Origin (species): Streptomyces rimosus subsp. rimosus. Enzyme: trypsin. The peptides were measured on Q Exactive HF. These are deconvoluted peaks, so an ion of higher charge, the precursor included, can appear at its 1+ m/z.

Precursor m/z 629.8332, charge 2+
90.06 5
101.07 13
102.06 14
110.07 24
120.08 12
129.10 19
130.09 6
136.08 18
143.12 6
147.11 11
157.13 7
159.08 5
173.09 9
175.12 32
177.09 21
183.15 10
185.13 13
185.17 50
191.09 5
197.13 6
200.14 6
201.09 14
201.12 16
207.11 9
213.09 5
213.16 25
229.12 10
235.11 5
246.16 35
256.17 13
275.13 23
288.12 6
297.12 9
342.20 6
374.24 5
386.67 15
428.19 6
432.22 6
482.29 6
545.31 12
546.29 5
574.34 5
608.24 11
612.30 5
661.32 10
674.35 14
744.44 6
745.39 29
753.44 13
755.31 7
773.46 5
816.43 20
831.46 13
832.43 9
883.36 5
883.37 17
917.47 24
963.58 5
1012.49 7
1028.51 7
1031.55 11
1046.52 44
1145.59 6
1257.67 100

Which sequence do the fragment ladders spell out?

Precursor m/z 629.8332 at 2+ works out to 1257.652 Da neutral mass.

y series, read from the C-terminus, starting from water plus a proton (19.018):
y1 175.12: +156.10 = R
y2 246.16: +71.04 = A
y ion 432.22: +186.06 = perhaps W, or A + D, or E + G (order unknown)
y ion 545.31: +113.09 = L/I
y ion 674.35: +129.04 = E
y ion 745.39: +71.04 = A
y ion 816.43: +71.04 = A
y ion 917.47: +101.04 = T
y ion 1046.52: +129.05 = E
y ion 1145.59: +99.07 = V
From the final y ion to the full peptide (MH+): 113.07 = L/I

From the N-terminus, the b series, with one proton (1.007) as its origin:
b2 213.16: +212.15 = perhaps L/I + V (order unknown)
b3 342.20: +129.04 = E

Partial sequence: LVETAAEL[gap 186.06]AR. Each L may be isoleucine.

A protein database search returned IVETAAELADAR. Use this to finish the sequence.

The gap of 186.06 is AD, calculated 186.064.
Calculated mass 1257.656 Da; observed 1257.652 Da.

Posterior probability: 99%
Labelled peaks: 102.06 (imm E), 175.12 (y1), 185.17 (a2), 213.16 (b2), 246.16 (y2), 342.20 (b3), 432.22 (y4), 545.31 (y5), 674.35 (y6), 745.39 (y7), 816.43 (y8), 917.47 (y9), 1028.51 (y10-H2O), 1046.52 (y10), 1145.59 (y11)